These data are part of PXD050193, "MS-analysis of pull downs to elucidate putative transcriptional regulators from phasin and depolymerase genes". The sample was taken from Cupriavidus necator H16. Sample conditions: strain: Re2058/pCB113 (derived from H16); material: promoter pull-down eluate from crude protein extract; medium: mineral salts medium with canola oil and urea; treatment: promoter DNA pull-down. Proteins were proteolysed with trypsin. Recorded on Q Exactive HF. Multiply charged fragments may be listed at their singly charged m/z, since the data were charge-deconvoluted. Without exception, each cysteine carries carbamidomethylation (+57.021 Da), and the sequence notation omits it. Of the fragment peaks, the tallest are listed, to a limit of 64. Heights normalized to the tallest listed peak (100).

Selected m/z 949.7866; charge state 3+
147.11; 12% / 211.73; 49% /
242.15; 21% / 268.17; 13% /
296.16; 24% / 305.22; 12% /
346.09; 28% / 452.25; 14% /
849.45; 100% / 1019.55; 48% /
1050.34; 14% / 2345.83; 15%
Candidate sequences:
1. [-17.0265]-QAIDDDSNQTGQM[+15.9949]VAALAGLPQATFASK 0.60
Neutral mass: 2846.338 Da
Ions assigned: y1 (147.11), y4 (452.25), y8 (849.45), y10 (1019.55), b3 (296.16), a3 (268.17), int. VAA (242.15), int. DDD (346.09)